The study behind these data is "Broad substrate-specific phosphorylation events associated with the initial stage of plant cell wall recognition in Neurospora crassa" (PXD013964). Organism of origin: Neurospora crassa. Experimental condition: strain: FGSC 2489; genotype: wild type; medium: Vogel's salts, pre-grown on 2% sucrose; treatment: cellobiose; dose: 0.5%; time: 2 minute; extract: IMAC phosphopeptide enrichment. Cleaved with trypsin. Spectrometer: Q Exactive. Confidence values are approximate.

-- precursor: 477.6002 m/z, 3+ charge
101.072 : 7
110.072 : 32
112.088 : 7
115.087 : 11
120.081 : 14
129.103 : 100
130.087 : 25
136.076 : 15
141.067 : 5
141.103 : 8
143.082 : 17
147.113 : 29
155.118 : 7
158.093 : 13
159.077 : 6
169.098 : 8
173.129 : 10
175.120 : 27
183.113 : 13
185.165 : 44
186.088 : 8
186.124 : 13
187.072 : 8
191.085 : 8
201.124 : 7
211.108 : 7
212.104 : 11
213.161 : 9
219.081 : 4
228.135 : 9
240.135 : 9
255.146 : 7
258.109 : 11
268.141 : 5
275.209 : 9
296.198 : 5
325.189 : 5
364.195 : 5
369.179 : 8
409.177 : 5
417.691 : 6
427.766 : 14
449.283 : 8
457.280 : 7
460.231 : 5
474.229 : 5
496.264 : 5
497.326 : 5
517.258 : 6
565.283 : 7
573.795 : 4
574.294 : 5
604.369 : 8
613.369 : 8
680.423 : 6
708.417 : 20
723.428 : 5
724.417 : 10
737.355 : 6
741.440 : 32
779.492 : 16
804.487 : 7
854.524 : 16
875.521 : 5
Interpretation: LNAADAASLSIEKK
Match confidence: fairly confident, 90%
PTMs: none
Formula: C61H107N17O22
Backbone bonds with an ion: 6 of 13
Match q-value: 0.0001
Organism: Neurospora crassa
Observed mass: 1429.779 Da
Peaks accounted for: 129.103 = y1-H2O, 130.087 = y1-NH3, 147.113 = y1, 211.108 = b2-NH3, 228.135 = b2, 275.209 = y2, 604.369 = y5, 804.487 = y7, 875.521 = y8